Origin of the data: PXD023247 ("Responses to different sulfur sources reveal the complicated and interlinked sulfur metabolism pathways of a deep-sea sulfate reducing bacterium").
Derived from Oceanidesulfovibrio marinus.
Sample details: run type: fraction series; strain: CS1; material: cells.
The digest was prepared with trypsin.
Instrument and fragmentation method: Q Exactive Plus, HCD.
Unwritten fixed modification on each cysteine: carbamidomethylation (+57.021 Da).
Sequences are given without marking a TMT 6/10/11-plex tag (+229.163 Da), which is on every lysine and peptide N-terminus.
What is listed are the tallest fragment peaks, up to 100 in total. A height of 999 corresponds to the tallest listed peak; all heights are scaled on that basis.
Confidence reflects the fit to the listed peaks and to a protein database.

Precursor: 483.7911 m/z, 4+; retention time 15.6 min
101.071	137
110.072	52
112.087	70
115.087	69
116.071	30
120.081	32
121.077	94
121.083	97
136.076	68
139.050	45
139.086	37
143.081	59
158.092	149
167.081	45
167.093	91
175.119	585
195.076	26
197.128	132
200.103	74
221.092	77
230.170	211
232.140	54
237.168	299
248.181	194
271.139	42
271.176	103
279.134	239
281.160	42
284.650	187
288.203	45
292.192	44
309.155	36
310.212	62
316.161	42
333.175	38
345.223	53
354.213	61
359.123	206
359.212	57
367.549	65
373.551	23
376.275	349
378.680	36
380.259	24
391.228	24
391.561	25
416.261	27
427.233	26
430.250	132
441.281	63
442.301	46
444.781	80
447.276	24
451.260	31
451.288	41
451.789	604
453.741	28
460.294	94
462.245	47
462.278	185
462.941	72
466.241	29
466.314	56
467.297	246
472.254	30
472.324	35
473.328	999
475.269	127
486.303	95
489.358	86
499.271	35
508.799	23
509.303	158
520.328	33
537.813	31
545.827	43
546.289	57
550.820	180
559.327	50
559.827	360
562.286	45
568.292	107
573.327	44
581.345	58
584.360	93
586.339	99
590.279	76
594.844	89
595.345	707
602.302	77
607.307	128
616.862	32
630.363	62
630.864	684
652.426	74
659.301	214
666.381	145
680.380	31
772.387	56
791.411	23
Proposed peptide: KTAEETAAAQPK (secure, 99%)
Mods: only the fixed ones | Formula: C76[13C]12H149N18[15N]3O26 | Calculated monoisotopic mass: 1931.1296 Da | Intensity explained: 40% | Cleavages seen: 9 of 11 | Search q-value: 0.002 | Measured neutral mass: 1931.135 Da | Order not fixed by the main ion series: K1-A3
Annotation: {"473.33": "y2+", "595.35": "b7++", "630.86": "b8++", "559.83": "b6++", "376.28": "y1+", "237.17": "y2++", "230.17": "cleaved tag", "550.82": "b6-H2O++", "509.30": "b5++", "666.38": "b9++", "101.07": "imm Q", "586.34": "b7-H2O++", "584.36": "y3-NH3+", "444.78": "b4++", "271.14": "internal-AAQ", "380.26": "b3++"}